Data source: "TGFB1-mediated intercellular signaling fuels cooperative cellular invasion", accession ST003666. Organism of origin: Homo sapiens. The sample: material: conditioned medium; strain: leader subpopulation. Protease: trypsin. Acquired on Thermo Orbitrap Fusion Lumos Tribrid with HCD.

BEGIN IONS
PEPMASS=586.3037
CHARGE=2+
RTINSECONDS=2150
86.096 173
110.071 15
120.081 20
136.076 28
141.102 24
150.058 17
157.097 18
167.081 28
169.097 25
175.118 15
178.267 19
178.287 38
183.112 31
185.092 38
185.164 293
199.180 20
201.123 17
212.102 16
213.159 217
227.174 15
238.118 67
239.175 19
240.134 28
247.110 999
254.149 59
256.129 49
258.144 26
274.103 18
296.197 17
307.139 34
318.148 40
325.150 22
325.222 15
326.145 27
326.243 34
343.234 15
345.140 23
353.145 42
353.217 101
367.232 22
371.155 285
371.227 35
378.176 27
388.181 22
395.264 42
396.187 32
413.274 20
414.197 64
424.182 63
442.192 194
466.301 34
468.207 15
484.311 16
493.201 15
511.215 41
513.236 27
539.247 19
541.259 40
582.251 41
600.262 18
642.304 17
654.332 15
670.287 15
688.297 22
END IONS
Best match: VIISAPSADAPM
Match probability: 99%
PTMs: none
Elemental formula: C51H86N12O17S
Bond coverage: 7 of 11
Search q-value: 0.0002
Protein: Glyceraldehyde-3-phosphate dehydrogenase (GAPDH, P04406)
Location: 119-130
Measured neutral mass: 1170.593 Da
Specificity: one end was not made by the enzyme
Order not fixed by the main ion series: V1-I2, P6-D9
Fragment ions: Imm-L/I = 86.10, int. AP-CO = 141.10, y1 = 150.06, int. PS-CO = 157.10, int. PS-H2O = 167.08, int. AP = 169.10, int. IS-H2O = 183.11, int. PS = 185.09, a2 = 185.16, int. II-CO = 199.18, int. IS = 201.12, b2 = 213.16, int. II = 227.17, int. SAP-H2O = 238.12, y2 = 247.11, int. SAP = 256.13, int. SAD = 274.10, y3 = 318.15, b3 = 326.24, int. SADA = 345.14, int. PSAD = 371.16, b4-H2O = 395.26, b4 = 413.27, int. PSADA = 442.19, b5-H2O = 466.30, b5 = 484.31, int. PSADAP = 539.25, y7-H2O = 670.29, y7 = 688.30